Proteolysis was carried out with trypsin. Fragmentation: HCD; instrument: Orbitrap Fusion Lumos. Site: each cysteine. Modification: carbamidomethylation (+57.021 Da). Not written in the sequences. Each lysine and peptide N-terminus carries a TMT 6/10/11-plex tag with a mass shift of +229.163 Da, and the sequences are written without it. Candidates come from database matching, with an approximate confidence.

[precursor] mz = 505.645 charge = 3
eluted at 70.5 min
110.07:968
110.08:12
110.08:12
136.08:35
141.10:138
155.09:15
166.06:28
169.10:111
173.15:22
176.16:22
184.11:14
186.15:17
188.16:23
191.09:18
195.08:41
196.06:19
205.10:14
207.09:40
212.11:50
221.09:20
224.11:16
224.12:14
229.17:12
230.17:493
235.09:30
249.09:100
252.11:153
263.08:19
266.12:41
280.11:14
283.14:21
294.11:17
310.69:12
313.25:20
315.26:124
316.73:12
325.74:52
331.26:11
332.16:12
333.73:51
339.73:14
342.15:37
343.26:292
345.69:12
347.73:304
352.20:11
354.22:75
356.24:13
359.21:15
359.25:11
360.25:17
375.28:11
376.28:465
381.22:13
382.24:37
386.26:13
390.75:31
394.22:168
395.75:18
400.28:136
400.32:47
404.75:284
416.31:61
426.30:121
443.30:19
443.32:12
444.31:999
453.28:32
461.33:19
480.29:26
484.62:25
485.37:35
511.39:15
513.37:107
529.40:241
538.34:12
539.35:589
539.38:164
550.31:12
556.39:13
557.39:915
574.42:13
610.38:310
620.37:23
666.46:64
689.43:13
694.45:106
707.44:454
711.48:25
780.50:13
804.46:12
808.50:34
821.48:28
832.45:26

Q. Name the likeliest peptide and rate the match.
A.
1. ITIHNPAYK, probability 0.99

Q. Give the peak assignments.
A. y1 376.28, y2 539.35, y3 610.38, y4 707.44, y4++ 354.22, y5 821.48, b1 343.26, b2 444.31, b3 557.39, b4 694.45, b4++ 347.73, b5 808.50, b5++ 404.75, b6++ 453.28, y1-NH3 359.25, y4-H2O 689.43, y5-NH3 804.46, b2-H2O 426.30, b3-H2O 539.38, b5-H2O++ 395.75, b7-NH3++ 480.29, a1 315.26, a2 416.31, a3 529.40, a4 666.46, a5 780.50, int PA-CO 141.10, int PA 169.10, int NP-CO 184.11, int NP 212.11, int HN-CO 224.12, int HN 252.11, int NPA 283.14, int PAY 332.16, int TIH 352.20, Imm-H 110.07, Imm-Y 136.08, intact tag 230.17